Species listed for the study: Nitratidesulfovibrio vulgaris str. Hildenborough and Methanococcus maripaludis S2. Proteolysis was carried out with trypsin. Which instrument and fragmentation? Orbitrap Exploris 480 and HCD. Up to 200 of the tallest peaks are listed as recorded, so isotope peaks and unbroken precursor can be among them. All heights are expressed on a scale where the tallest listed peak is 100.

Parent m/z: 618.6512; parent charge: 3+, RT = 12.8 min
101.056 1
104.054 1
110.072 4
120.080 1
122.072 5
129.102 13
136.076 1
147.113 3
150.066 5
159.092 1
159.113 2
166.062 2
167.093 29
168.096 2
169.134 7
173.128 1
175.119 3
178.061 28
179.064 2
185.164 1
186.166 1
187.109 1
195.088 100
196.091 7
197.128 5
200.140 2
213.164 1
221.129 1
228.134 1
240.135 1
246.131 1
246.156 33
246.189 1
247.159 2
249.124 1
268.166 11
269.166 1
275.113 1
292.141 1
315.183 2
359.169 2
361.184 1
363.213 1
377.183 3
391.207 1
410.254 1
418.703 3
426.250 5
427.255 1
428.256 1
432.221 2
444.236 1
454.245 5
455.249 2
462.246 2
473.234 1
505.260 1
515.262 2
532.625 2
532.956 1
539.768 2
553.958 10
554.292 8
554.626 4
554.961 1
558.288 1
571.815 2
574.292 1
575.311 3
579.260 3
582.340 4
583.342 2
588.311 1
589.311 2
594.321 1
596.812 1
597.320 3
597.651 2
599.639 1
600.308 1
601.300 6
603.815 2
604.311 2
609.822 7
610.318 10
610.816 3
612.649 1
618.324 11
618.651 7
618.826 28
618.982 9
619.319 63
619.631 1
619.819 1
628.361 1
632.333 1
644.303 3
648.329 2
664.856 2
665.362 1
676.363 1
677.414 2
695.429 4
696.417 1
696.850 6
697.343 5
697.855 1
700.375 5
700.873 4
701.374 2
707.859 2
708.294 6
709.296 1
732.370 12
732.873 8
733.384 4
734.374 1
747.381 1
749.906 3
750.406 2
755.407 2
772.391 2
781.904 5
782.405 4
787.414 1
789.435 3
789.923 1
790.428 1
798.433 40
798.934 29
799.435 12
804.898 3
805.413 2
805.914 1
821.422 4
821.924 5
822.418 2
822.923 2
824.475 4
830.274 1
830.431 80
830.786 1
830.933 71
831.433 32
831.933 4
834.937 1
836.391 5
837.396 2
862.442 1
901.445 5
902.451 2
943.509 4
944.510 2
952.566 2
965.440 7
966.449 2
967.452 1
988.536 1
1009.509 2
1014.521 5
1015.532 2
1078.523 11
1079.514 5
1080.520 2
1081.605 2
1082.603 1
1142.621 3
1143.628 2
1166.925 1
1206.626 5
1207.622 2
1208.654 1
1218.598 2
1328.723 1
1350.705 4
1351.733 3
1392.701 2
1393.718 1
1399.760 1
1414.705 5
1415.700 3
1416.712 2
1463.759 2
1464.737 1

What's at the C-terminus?
Arginine (R).

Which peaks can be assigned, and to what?
175.119 -> y1 +R, 246.156 -> y2 +A, 361.184 -> y3 +D, 432.221 -> y4 +A, 579.260 -> y5 +M(ox), 708.294 -> y6 +E, 836.391 -> y7 +K, 418.703 -> y7²⁺, 965.440 -> y8 +E, 1078.523 -> y9 +L, 539.768 -> y9²⁺, 1206.626 -> y10 +K, 603.815 -> y10²⁺, 1392.701 -> y11 +W, 696.850 -> y11²⁺, 732.370 -> y12²⁺ +A, 781.904 -> y13²⁺ +V, 830.431 -> y14²⁺ +P, 553.958 -> y14³⁺, 599.639 -> y15³⁺ +H, 195.088 -> b2 +GH, 292.141 -> b3 +P, 391.207 -> b4 +V, 462.246 -> b5 +A, 648.329 -> b6 +W, 747.381 -> b13²⁺, 804.898 -> b14²⁺ +D, 515.262 -> y5-CH4SO, 644.303 -> y6-CH4SO, 772.391 -> y7-CH4SO, 901.445 -> y8-CH4SO, 1014.521 -> y9-CH4SO, 1142.621 -> y10-CH4SO, 571.815 -> y10-CH4SO²⁺, 664.856 -> y11-CH4SO²⁺, 700.375 -> y12-CH4SO²⁺, 749.906 -> y13-CH4SO²⁺, 798.433 -> y14-CH4SO²⁺, 821.422 -> y14-H2O²⁺, 821.924 -> y14-NH3²⁺, 444.236 -> b5-H2O, 167.093 -> a2, 363.213 -> a4, 597.320 -> prec-CH4SO³⁺, 612.649 -> prec-H2O³⁺, 618.651 -> prec³⁺, 169.134 -> int PV-CO, 197.128 -> int PV, 268.166 -> int PVA, 315.183 -> int WK, 454.245 -> int PVAW, 582.340 -> int PVAWK, 695.429 -> int PVAWKL, 104.054 -> M immonium, 110.072 -> H immonium, 159.092 -> W immonium, 168.096 -> a2 isotope, 196.091 -> b2 isotope, 247.159 -> y2 isotope, 455.249 -> int PVAW isotope, 554.292 -> y14³⁺ isotope, 554.626 -> y14³⁺ 2nd isotope, 554.961 -> y14³⁺ 3rd isotope, 583.342 -> int PVAWK isotope, 597.651 -> prec-CH4SO³⁺ isotope, 604.311 -> y10²⁺ isotope, 618.982 -> prec³⁺ isotope, 665.362 -> y11-CH4SO²⁺ isotope, 700.873 -> y12-CH4SO²⁺ isotope, 701.374 -> y12-CH4SO²⁺ 2nd isotope, 709.296 -> y6 isotope, 732.873 -> y12²⁺ isotope, 750.406 -> y13-CH4SO²⁺ isotope, 782.405 -> y13²⁺ isotope, 798.934 -> y14-CH4SO²⁺ isotope, 799.435 -> y14-CH4SO²⁺ 2nd isotope, 830.933 -> y14²⁺ isotope, 831.433 -> y14²⁺ 2nd isotope, 831.933 -> y14²⁺ 3rd isotope, 837.396 -> y7 isotope, 902.451 -> y8-CH4SO isotope, 966.449 -> y8 isotope, 967.452 -> y8 2nd isotope, 1015.532 -> y9-CH4SO isotope, 1143.628 -> y10-CH4SO isotope, 1207.622 -> y10 isotope

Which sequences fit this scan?
#1 GHPVAWKLEKEM(ox)ADAR [almost certain, 99%]